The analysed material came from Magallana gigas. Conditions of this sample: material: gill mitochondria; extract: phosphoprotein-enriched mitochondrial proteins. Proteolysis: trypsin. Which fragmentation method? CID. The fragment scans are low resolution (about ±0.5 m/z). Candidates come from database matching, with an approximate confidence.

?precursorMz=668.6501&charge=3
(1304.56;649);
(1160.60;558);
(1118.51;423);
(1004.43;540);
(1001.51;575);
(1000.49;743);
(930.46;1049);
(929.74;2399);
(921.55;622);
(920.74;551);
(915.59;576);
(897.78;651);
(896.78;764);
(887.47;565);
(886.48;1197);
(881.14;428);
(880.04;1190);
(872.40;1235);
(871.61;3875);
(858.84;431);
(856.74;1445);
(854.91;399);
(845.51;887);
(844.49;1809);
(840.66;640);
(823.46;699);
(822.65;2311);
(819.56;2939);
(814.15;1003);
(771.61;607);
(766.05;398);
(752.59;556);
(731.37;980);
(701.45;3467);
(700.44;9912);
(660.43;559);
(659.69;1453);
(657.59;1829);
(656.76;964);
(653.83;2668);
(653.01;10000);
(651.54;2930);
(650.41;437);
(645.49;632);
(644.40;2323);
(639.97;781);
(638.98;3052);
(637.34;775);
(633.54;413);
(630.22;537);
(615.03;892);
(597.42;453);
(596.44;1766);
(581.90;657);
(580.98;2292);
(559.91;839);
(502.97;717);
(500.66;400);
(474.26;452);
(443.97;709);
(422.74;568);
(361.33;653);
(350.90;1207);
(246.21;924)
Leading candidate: GHLYEMIC[Carbamidomethyl]NWPEIDVK, 99%
PTMs: carbamidomethylation on C8; Elemental formula: C90H134N22O26S2; Theoretical neutral mass: 2002.9281 Da; Mass error: +0.2 ppm; Bond coverage: 9 of 15; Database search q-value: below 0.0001; Precursor neutral mass: 2002.928 Da
Marked peaks: y(2) at 246.21, y(3) at 361.33, y(4) at 474.26, y(6) at 700.44, y(6)++ at 350.90, y(7) at 886.48, y(7)++ at 443.97, y(8) at 1000.49, y(9) at 1160.60, y(9)++ at 580.98, y(10)++ at 637.34, b(6) at 731.37, b(7) at 844.49, b(7)++ at 422.74, b(8) at 1004.43, b(8)++ at 502.97, b(9) at 1118.51, b(9)++ at 559.91, b(10) at 1304.56, b(10)++ at 653.01, b(12)++ at 766.05, b(13)++ at 822.65, b(14)++ at 880.04, b(15)++ at 929.74, b(7) 13C at 845.51, y(7) 13C at 887.47, y(8) 13C at 1001.51